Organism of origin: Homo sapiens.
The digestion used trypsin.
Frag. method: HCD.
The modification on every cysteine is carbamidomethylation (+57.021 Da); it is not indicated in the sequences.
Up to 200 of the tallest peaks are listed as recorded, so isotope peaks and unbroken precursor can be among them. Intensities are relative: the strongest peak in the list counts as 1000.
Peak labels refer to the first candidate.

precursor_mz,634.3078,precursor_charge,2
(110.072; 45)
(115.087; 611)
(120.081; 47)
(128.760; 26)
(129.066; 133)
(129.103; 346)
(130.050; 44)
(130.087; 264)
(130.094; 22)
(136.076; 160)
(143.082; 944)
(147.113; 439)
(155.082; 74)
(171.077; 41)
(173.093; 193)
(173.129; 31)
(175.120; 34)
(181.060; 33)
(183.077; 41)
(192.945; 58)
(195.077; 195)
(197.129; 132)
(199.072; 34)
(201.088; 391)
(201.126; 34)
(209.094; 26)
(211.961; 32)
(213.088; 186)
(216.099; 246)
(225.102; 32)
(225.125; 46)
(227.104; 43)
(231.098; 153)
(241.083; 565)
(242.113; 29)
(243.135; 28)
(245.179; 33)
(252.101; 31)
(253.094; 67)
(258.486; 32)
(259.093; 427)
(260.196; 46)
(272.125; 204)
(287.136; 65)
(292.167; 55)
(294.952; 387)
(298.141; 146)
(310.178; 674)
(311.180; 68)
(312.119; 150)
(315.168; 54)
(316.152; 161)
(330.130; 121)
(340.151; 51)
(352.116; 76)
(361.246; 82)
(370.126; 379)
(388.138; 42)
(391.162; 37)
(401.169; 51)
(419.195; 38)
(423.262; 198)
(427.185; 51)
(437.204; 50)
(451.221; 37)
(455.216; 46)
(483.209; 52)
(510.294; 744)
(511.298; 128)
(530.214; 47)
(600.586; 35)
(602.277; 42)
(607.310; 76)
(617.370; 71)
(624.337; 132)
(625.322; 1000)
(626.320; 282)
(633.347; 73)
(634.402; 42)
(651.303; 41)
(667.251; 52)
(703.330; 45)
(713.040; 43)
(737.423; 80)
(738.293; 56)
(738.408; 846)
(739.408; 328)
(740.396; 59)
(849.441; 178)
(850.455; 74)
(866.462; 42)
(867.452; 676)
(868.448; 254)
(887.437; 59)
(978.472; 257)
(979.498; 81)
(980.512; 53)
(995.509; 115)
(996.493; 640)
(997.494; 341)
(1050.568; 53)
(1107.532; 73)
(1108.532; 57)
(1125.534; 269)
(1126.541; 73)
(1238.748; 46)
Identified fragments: y1 = 147.113, y2 = 310.178, y3 = 423.262, y4 = 510.294, y5 = 625.322, y6 = 738.408, y7 = 867.452, y8 = 996.493, y9 = 1125.534, b2 = 143.082, b3 = 272.125, b4 = 401.169, b5 = 530.214, y1-H2O = 129.103, y1-NH3 = 130.087, y2-H2O = 292.167, y5-H2O = 607.310, y7-H2O = 849.441, y9-H2O = 1107.532, a2 = 115.087, int(AE-CO) = 173.093, int(SL-CO) = 173.129, int(AE-H2O) = 183.077, int(AE) = 201.088, int(SL) = 201.126, int(EI-H2O) = 225.125, int(EE-CO) = 231.098, int(EE-H2O) = 241.083, int(EI) = 243.135, int(EE) = 259.093, int(IN(+0.98)S-H2O) = 298.141, int(AEE-H2O) = 312.119, int(IN(+0.98)S) = 316.152, int(AEE) = 330.130, int(EEE-H2O) = 370.126, int(EEE) = 388.138, imm(Y) = 136.076, y2 13C = 311.180, y4 13C = 511.298, y5 13C = 626.320, y6 13C = 739.408, y7 13C = 868.448, y8 13C = 997.494, y9-H2O 13C = 1108.532, y9 13C = 1126.541
Peptide call: AAEEEIN(+0.98)SLYK
Est. probability: 0.99
Other contenders: -
Mods: deamidation on N7 | Precursor mass error: +2.4 ppm | Explained intensity: 75% | Bonds covered: 9 of 10 | Protein: Phakinin (BFSP2, Q13515) | Protein's organism: Homo sapiens | Observed mass: 1266.601 Da | Residues whose order the peaks leave open: none